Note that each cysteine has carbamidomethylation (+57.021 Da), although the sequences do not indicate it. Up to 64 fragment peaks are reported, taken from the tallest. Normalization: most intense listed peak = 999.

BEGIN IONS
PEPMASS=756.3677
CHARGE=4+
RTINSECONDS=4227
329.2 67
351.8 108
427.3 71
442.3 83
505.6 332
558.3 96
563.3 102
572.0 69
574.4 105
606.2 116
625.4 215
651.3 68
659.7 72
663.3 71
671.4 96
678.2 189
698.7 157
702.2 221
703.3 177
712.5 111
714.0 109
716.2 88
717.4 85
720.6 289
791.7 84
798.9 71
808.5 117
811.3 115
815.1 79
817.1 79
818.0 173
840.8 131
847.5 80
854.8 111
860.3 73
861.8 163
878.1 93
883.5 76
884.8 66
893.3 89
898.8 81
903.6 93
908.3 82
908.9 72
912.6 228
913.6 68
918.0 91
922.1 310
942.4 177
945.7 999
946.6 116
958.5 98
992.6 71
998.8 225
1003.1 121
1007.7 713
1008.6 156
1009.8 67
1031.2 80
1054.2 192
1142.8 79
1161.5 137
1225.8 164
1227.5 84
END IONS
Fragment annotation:
y3+	329.2
y6++	351.8
y4+	442.3
y9++	505.6
y6+	702.2
y15++ or y23+++	840.8
y24+++	883.5
y16++ or b25+++	898.8
y8+	912.6
y8+ iso1	913.6
b26+++	918.0
y25+++	922.1
y26+++	945.7
y9-NH3+	992.6
b19++	1007.7
y19++	1054.2
b22++	1161.5
b23++	1225.8
b12+	1227.5
Top hit: GMADQDGLKPTIDKPS[Formyl]EDSPPLEMLGPR
Certainty: 30%
Other candidates: [Formyl]-GMADQDGLKPTIDKPSEDSPPLEMLGPR (prob. 25%); GMADQDGLKPTIDKPSEDS[Formyl]PPLEMLGPR (prob. 15%); GMADQDGLKPTIDK[Formyl]PSEDSPPLEMLGPR (prob. 15%)
Same sequence; the site is what is uncertain.
Organism: Homo sapiens
Precursor neutral mass: 3021.442 Da

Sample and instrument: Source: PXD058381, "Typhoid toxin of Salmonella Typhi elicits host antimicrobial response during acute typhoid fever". This one is from Homo sapiens. Sample details: material: blood plasma, immunodepleted of 14 abundant proteins. Protease used: trypsin. Acquired on LTQ Orbitrap Elite with CID. Low-resolution MS/MS; allow 0.5 m/z on fragment masses.